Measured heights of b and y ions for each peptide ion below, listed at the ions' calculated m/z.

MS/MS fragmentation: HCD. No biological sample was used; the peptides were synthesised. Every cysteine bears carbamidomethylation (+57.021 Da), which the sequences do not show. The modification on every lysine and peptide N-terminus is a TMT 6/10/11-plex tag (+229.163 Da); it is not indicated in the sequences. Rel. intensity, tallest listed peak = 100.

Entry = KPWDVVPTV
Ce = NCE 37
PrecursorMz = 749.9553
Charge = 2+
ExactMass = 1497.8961
Mass          norm. int. %  assignment
=========================================
219.1339      9             y2
316.1867      19            y3
415.2551      1             y4
493.2972      100           b4 2+
542.8314      40            b5 2+
587.4281      18            b1
592.3656      21            b6 2+
640.8920      1             b7 2+
985.5871      13            b4
1084.6555     8             b5
1183.7240     5             b6

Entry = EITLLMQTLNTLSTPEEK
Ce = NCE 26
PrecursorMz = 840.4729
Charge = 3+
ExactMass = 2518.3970
Mass          norm. int. %  assignment
=========================================
366.2105      18            y4 2+
376.2757      10            y1
416.7343      4             y5 2+
505.3183      6             y2
567.3162      2             y8 2+
634.3609      2             y3
686.4286      7             b4
731.4137      100           y4
799.5127      19            b5
832.4614      29            y5
919.4934      59            y6
930.5532      17            b6
1032.5775     15            y7
1058.6117     13            b7
1133.6251     8             y8
1159.6594     8             b8
1247.6681     11            y9
1272.7435     8             b9
1386.7864     3             b10

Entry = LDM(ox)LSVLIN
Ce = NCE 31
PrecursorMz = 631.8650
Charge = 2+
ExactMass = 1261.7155
Mass          norm. int. %  assignment
=========================================
133.0608      15            y1
246.1448      16            y2
458.2812      3             b2
605.3166      9             b3
718.4007      13            b4
805.4327      28            b5
904.5011      100           b6
1017.5852     80            b7
1130.6692     5             b8

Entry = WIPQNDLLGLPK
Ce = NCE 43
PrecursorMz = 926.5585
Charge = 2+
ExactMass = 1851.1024
Mass          norm. int. %  assignment
=========================================
376.2757      13            y1
416.2495      100           b1
473.3285      86            y2
529.3336      37            b2
586.4125      5             y3
643.4340      12            y4
754.4449      2             b4
756.5181      4             y5
869.6022      2             y6
983.5148      5             b6
1096.5989     1             b7
1266.7043     1             b9
1323.7833     1             y10

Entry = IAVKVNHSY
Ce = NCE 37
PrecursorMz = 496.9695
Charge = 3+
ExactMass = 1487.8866
Mass          norm. int. %  assignment
=========================================
182.0812      20            y1
269.1132      9             y2
343.2543      5             b1
406.1721      1             y3
414.2914      7             b2
435.8125      35            b4 2+
485.3467      24            b5 2+
513.3598      4             b3
542.3682      100           b6 2+
610.8976      4             b7 2+
870.6177      1             b4
1083.7290     1             b6

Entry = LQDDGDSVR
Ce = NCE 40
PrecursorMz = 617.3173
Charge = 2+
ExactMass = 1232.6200
Mass          norm. int. %  assignment
=========================================
175.1190      77            y1
274.1874      8             y2
343.2543      31            b1
361.2194      100           y3
471.3128      20            b2
533.2678      74            y5
586.3398      31            b3
648.2947      33            y6
701.3668      34            b4
758.3882      12            b5
763.3217      10            y7
873.4152      63            b6
891.3802      17            y8
960.4471      27            b7

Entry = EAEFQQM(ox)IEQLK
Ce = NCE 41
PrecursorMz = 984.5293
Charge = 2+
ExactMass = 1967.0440
Mass          norm. int. %  assignment
=========================================
359.2128      62            b1
376.2757      54            y1
430.2499      42            b2
489.3598      29            y2
559.2925      100           b3
617.4184      23            y3
706.3609      46            b4
746.4610      20            y4
834.4195      47            b5
859.5450      12            y5
962.4781      36            b6
1109.5134     2             b7

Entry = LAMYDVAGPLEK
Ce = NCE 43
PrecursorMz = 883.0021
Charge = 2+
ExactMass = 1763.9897
Mass          norm. int. %  assignment
=========================================
343.2543      82            b1
376.2757      55            y1
414.2914      91            b2
505.3183      27            y2
545.3318      47            b3
708.3952      13            b4
715.4551      26            y4
772.4766      33            y5
823.4221      100           b5
843.5137      20            y6
922.4905      17            b6
942.5822      9             y7
993.5276      11            b7
1050.5492     8             b8
1057.6091     4             y8
1220.6724     2             y9
1422.7500     1             y11

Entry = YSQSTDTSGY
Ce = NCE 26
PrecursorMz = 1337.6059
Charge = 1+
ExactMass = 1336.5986
Mass          norm. int. %  assignment
=========================================
393.2336      14            b1
480.2656      9             b2
608.3242      22            b3
695.3562      18            b4
730.2890      2             y7
796.4039      17            b5
858.3476      2             y8
911.4308      100           b6
945.3796      6             y9
1012.4785     35            b7
1099.5105     36            b8
1156.5320     21            b9

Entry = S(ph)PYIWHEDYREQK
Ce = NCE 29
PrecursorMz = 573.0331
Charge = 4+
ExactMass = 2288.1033
Mass          norm. int. %  assignment
=========================================
376.2757      10            y1
395.2426      1             y4 2+
397.1686      21            b1
445.2281      34            y8 3+
476.7743      100           y5 2+
504.3343      3             y2
507.2545      21            y9 3+
534.2878      20            y6 2+
544.9492      8             y10 3+
547.2571      6             b6 2+
598.8091      64            y7 2+
599.3037      38            y11 3+
611.7784      5             b7 2+
631.6546      17            y12 3+
633.3769      3             y3
657.2847      28            b3
667.3386      82            y8 2+
669.2919      21            b8 2+
760.3782      38            y9 2+
770.3687      26            b4
816.9202      5             y10 2+
956.4481      8             b5

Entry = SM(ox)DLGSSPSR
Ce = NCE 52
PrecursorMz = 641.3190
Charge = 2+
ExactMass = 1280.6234
Mass          norm. int. %  assignment
=========================================
175.1190      100           y1
262.1510      7             y2
317.2022      41            b1
359.2037      51            y3
446.2358      29            y4
533.2678      6             y5
579.2646      19            b3
590.2892      17            y6
703.3734      94            y7
749.3701      3             b5
818.4003      14            y8